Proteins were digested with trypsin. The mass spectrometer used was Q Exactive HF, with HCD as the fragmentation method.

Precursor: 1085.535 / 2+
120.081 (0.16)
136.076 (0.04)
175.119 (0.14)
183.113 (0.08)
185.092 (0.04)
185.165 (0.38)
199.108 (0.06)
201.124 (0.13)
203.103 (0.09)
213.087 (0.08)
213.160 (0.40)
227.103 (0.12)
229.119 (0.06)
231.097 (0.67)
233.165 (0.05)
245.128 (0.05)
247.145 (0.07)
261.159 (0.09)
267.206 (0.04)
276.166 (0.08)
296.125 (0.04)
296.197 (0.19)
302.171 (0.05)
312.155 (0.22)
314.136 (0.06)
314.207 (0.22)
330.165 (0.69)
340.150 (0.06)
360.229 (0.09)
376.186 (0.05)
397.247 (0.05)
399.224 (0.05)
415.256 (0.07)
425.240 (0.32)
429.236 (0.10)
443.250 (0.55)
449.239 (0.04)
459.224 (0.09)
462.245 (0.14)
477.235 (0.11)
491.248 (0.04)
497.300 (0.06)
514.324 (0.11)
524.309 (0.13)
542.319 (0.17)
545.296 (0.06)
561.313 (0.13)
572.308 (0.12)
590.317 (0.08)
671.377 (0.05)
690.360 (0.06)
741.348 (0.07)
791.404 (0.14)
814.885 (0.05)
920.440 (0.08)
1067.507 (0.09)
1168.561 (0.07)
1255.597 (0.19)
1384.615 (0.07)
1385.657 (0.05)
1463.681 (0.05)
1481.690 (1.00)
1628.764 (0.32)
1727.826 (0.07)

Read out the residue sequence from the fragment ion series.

Charge 2+ and m/z 1085.535 put the neutral mass of the precursor at 2169.055 Da.

y series, C-terminal residue first, counted from water plus a proton (19.018):
y1 175.119: +156.101 = R
y2 276.166: +101.047 = T
y3 462.245: +186.079 = W
y4 561.313: +99.068 = V
y5 690.360: +129.047 = E
y6 791.404: +101.044 = T
y7 920.440: +129.036 = E
y8 1067.507: +147.067 = F
y9 1168.561: +101.054 = T
y10 1255.597: +87.036 = S
y12 1481.690: +226.093 = a mass that would fit E + P
y13 1628.764: +147.074 = F
y14 1727.826: +99.062 = V
Step from the final y ion to the whole peptide (MH+): 442.24 = a gap of unknown composition

For the b series, read from the N-terminus and start from a proton (1.007):
b2 213.160: +212.153 = a mass that would fit L/I + V
b3 314.207: +101.047 = T
b4 443.250: +129.043 = E
b5 542.319: +99.069 = V

What the steps support is [gap 212.153]TEVF[gap 226.093]STFETEVWTR; they leave the rest open.

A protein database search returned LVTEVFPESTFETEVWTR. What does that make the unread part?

- LV: calculated 212.152, observed 212.153
- PE: calculated 226.095, observed 226.093
Total: 2169.063 Da calculated, 2169.055 Da from the precursor.

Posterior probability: 99%
Assignments:
120.081,immonium F
175.119,y1
183.113,internal VT-H2O
185.165,a2
199.108,internal PE-CO
201.124,internal VT
203.103,internal TE-CO
213.087,internal TE-H2O
213.160,b2
227.103,internal PE
229.119,internal EV
231.097,internal TE
245.128,internal FP
247.145,internal VF
276.166,y2
296.125,internal PES-H2O
296.197,b3-H2O
312.155,internal VTE-H2O
314.136,internal PES
314.207,b3
330.165,internal VTE
376.186,internal EVF
415.256,a4
425.240,b4-H2O
429.236,internal VTEV
443.250,b4
462.245,y3
477.235,internal TEVF
514.324,a5
524.309,b5-H2O
542.319,b5
561.313,y4
671.377,b6-H2O
690.360,y5
741.348,y12++
791.404,y6
814.885,y13++
920.440,y7
1067.507,y8
1168.561,y9
1255.597,y10
1463.681,y12-H2O
1481.690,y12
1628.764,y13
1727.826,y14